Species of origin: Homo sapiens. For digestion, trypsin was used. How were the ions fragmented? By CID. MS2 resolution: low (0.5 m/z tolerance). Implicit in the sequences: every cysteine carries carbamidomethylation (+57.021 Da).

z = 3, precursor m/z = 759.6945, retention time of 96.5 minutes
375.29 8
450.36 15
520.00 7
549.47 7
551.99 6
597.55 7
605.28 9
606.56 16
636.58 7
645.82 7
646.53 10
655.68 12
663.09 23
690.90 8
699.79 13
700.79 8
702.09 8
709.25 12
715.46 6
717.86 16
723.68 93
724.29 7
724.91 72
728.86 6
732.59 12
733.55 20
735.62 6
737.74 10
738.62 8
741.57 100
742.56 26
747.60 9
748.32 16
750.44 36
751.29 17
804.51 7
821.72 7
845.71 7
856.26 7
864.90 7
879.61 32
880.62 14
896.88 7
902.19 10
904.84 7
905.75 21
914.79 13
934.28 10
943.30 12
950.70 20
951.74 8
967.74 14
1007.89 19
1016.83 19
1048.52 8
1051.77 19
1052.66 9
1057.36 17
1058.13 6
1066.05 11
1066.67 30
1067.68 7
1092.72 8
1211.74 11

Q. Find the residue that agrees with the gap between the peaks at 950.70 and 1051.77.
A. For a gap of 101.07, the match is threonine (T), with residue mass 101.05.

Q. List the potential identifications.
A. VSKEDSGTYVCTAENSVGFVK
P(correct): 0.99
Runners-up: none in contention

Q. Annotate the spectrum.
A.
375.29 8 y3-H2O
450.36 15 y4
520.00 7 unassigned
549.47 7 y5
551.99 6 unassigned
597.55 7 y11-H2O++
605.28 9 unassigned
606.56 16 y11++
636.58 7 y6
645.82 7 unassigned
646.53 10 b6
655.68 12 b12-H2O++ or y12++
663.09 23 unassigned
690.90 8 unassigned
699.79 13 unassigned
700.79 8 unassigned
702.09 8 unassigned
709.25 12 unassigned
715.46 6 unassigned
717.86 16 unassigned
723.68 93 unassigned
724.29 7 unassigned
724.91 72 unassigned
728.86 6 unassigned
732.59 12 y7-H2O
733.55 20 y7-NH3
735.62 6 unassigned
737.74 10 y13++
738.62 8 unassigned
741.57 100 unassigned
742.56 26 unassigned
747.60 9 unassigned
748.32 16 unassigned
750.44 36 y7
751.29 17 y7 13C
804.51 7 b8
821.72 7 b15++
845.71 7 unassigned
856.26 7 unassigned
864.90 7 unassigned
879.61 32 y8
880.62 14 y8 13C
896.88 7 unassigned
902.19 10 unassigned
904.84 7 unassigned
905.75 21 b17-H2O++
914.79 13 b17++
934.28 10 b18-H2O++
943.30 12 b18++
950.70 20 y9
951.74 8 y9 13C
967.74 14 b9
1007.89 19 unassigned
1016.83 19 b19++
1048.52 8 unassigned
1051.77 19 y10
1052.66 9 y10 13C
1057.36 17 b20-H2O++
1058.13 6 unassigned
1066.05 11 b20++
1066.67 30 b10
1067.68 7 b10 13C
1092.72 8 unassigned
1211.74 11 y11

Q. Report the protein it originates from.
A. Hemicentin-1 (HMCN1, Q96RW7), residues 4318 to 4338.

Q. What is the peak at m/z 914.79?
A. Peak m/z 914.79 -> b17++: the first 17 residues (VSKEDSGTYVCTAENSV), charge 2+.

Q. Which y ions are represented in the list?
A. y4, y5, y6, y7, y8, y9, y10, y11 and y13.

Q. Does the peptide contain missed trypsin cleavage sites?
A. The count is 1, after K3.